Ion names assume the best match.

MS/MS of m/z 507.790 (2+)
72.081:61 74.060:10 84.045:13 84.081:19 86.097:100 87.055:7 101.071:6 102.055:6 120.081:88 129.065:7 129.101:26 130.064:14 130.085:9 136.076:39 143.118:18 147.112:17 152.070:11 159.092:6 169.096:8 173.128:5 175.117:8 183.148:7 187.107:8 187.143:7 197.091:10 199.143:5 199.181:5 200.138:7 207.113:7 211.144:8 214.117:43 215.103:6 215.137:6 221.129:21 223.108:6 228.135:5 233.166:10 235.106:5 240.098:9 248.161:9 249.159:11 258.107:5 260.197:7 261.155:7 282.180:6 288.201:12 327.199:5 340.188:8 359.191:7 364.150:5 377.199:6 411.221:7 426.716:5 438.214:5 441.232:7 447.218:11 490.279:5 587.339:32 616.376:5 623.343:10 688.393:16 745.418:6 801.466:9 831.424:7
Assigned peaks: y1 = 147.112; y2 = 248.161; y3 = 377.199; y4 = 490.279; y5 = 587.339; y6 = 688.393; y7 = 801.466; b2 = 214.117; b3 = 327.199; y1-H2O = 129.101; y1-NH3 = 130.085; y3-H2O = 359.191; b2-NH3 = 197.091; b4-NH3 = 411.221; TPIE internal = 441.232; immonium V = 72.081; immonium T = 74.060; immonium E-H2O = 84.045; immonium K-NH3 = 84.081; immonium L/I = 86.097; immonium N = 87.055; immonium E = 102.055
Leading candidate: VNITPIETK [highly likely, 90%]
Mods: none
Monoisotopic mass: 1013.5757 Da
Matched intensity: 49%
Bond coverage: 7 of 8
Protein match: tRNA wybutosine-synthesizing protein 3 (TYW3, P53177)
Protein's organism: Saccharomyces cerevisiae
Measured neutral mass: 1013.565 Da
Order taken from the database: V1-N2

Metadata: Sample organism: Saccharomyces cerevisiae. Sample conditions: strain: S288c (ATCC 204508); material: tryptic digest of whole cells with spiked-in protein digests; spike-in mixture: sample 1. The peptides result from digestion with trypsin. Instrument used: Q Exactive. Fragmentation used: HCD.